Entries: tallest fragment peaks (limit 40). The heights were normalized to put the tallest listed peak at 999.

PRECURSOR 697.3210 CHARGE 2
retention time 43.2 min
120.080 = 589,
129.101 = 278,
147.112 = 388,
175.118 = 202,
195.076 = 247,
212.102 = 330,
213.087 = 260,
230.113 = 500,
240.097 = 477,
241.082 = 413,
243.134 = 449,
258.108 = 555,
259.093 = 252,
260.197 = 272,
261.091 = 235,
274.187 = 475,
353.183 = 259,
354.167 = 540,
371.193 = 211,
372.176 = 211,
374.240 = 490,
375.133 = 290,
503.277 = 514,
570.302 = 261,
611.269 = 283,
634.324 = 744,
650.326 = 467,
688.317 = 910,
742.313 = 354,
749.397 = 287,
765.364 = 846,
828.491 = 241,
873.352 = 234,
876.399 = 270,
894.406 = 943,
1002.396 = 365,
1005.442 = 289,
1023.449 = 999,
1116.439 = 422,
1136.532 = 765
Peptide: QELEEMMENLK (confident, 99%)
Modified residues: none
Chemical formula: C57H96N14O22S2
Error: +0.7 ppm
Share of listed intensity explained: 80%
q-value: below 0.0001
Taxon: Mus musculus
Neutral mass: 1392.627 Da
Fragment ions:
120.080 = 589 (n/a),
129.101 = 278 (y1-H2O),
147.112 = 388 (y1),
175.118 = 202 (n/a),
195.076 = 247 (n/a),
212.102 = 330 (n/a),
213.087 = 260 (n/a),
230.113 = 500 (a2),
240.097 = 477 (b2-H2O),
241.082 = 413 (b2-NH3),
243.134 = 449 (EL internal),
258.108 = 555 (b2),
259.093 = 252 (EE internal),
260.197 = 272 (y2),
261.091 = 235 (EM internal),
274.187 = 475 (n/a),
353.183 = 259 (b3-H2O),
354.167 = 540 (b3-NH3),
371.193 = 211 (b3),
372.176 = 211 (ELE internal),
374.240 = 490 (y3),
375.133 = 290 (MEN internal),
503.277 = 514 (y4),
570.302 = 261 (n/a),
611.269 = 283 (b5-H2O),
634.324 = 744 (y5),
650.326 = 467 (n/a),
688.317 = 910 (p-H2O 2+),
742.313 = 354 (b6-H2O),
749.397 = 287 (n/a),
765.364 = 846 (y6),
828.491 = 241 (n/a),
873.352 = 234 (b7-H2O),
876.399 = 270 (y7-H2O),
894.406 = 943 (y7),
1002.396 = 365 (b8-H2O),
1005.442 = 289 (y8-H2O),
1023.449 = 999 (y8),
1116.439 = 422 (b9-H2O),
1136.532 = 765 (y9)

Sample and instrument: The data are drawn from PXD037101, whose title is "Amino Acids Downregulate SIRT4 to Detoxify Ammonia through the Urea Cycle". The sample originates from Mus musculus. The sample: material: liver; extract: carbamyl-lysine peptide immunoenrichment. Digestion of the proteins employed trypsin. Which instrument and fragmentation? Orbitrap Fusion Lumos and HCD.